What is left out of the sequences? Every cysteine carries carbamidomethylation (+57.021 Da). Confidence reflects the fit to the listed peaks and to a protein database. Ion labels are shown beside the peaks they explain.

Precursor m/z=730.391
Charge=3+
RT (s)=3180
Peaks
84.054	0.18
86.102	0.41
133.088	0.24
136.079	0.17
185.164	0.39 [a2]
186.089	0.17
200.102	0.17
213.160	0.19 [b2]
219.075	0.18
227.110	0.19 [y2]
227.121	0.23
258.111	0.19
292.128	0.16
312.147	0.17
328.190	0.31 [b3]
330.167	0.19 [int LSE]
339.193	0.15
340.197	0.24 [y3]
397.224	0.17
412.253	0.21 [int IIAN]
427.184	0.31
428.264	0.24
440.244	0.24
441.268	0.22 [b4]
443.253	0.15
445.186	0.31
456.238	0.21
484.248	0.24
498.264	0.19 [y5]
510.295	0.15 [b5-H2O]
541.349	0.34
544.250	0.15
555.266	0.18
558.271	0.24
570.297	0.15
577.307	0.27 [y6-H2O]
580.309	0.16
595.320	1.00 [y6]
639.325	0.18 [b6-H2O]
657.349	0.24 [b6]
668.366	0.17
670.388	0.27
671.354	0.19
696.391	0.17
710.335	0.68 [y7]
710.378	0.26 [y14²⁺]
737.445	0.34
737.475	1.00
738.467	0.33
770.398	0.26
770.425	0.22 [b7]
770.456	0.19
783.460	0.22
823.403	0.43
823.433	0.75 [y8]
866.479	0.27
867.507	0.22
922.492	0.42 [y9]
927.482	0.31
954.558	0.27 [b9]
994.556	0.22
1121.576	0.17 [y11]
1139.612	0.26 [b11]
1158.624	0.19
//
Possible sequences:
1) IVDLSEIIANAQVIDPSALAH (confidence 0.99)
Mods: none | Elemental formula: C97H161N25O32 | Backbone bonds with an ion: 15 of 20 | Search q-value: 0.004 | Protein match: Transcription elongation factor GreA (greA, A0AAE7DTQ2) | Protein positions: 62-82 | Organism: Helicobacter pylori | Measured neutral mass: 2188.151 Da | Specificity: one end was not made by the enzyme | Residues whose order the peaks leave open: I1-V2, S5-E6, I8-A9, S17-A18, A20-H21

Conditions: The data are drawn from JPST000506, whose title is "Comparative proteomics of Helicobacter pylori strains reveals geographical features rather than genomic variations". Experimental condition: organism: Helicobacter pylori. Protease for the digest: trypsin.